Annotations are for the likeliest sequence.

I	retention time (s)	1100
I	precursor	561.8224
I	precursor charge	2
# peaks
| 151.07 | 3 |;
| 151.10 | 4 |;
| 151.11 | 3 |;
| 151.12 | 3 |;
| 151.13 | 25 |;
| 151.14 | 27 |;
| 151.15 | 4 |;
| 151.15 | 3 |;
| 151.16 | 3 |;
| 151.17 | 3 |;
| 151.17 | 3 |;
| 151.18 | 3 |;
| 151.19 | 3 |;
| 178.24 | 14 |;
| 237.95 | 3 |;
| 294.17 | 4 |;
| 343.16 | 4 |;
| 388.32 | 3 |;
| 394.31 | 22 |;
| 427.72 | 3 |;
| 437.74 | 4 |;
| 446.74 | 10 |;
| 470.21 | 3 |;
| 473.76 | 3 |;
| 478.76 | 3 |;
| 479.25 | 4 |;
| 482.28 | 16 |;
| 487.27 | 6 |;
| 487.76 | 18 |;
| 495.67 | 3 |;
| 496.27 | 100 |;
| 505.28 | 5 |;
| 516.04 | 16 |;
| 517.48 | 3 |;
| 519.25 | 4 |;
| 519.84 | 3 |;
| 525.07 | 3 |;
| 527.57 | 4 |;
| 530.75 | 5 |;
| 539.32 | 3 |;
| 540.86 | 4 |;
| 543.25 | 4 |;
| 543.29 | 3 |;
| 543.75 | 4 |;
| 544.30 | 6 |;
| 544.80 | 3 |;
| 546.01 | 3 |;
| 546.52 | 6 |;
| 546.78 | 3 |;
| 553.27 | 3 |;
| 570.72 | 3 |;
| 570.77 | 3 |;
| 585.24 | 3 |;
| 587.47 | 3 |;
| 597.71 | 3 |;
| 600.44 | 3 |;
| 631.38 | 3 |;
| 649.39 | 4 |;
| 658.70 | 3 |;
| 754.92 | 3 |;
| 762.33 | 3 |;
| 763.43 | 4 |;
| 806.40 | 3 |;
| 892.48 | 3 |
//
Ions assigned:
294.17	b2
649.39	b5
763.43	b6
892.48	b7
446.74	b7^2+
496.27	b8^2+
631.38	b5-H2O
437.74	b7-H2O^2+
487.27	b8-H2O^2+
487.76	b8-NH3^2+
343.16	internal NEV
Putative peptide: HRNKINEVL, 90%
Modifications: none
Formula: C48H83N17O14
Monoisotopic mass: 1121.6305 Da
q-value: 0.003
Protein's organism: Homo sapiens
Precursor neutral mass: 1121.630 Da
Residues whose order the peaks leave open: H1-R2, N3-I5

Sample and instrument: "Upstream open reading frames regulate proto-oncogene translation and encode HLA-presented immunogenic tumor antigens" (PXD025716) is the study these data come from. Sample from Homo sapiens. Data were acquired on peptides that had not been treated with a protease. The fragmentation method was CID.